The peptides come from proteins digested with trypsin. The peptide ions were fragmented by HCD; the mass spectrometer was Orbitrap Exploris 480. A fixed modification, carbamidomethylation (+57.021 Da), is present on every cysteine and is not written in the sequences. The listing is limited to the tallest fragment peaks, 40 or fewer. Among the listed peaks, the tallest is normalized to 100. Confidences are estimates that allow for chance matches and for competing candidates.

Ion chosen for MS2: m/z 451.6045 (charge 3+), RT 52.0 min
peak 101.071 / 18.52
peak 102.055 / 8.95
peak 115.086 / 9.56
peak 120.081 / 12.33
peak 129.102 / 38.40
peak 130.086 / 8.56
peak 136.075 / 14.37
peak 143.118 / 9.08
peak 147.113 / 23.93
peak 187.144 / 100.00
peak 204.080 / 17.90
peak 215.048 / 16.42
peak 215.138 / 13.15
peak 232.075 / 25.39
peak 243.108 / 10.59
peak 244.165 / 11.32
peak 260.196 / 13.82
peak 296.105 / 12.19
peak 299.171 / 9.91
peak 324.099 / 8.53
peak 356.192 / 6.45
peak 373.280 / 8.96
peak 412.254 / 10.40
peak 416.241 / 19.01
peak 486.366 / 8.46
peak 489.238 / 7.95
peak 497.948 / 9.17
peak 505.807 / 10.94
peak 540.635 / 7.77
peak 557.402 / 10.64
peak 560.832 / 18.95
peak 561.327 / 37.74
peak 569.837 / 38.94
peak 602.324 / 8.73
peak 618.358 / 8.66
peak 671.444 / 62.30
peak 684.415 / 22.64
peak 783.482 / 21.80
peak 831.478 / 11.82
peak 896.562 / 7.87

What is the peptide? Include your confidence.
TIQNIVGNRLPK
Probability correct: 99%
Competing matches: none

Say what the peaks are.
101.071 = immonium Q, 129.102 = y1-H2O, 130.086 = y1-NH3, 147.113 = y1, 187.144 = a2, 215.138 = b2, 243.108 = int(QN), 244.165 = y2, 356.192 = int(IQN), 505.807 = y9^2, 561.327 = y10-NH3^2, 569.837 = y10^2, 684.415 = y6, 783.482 = y7, 896.562 = y8
Apparently also in the isolation window: ACNALLLK [z=2] - 232.075 = b2, 260.196 = y2, 373.280 = y3, 486.366 = y4, 557.402 = y5, 671.444 = y6, 831.478 = y7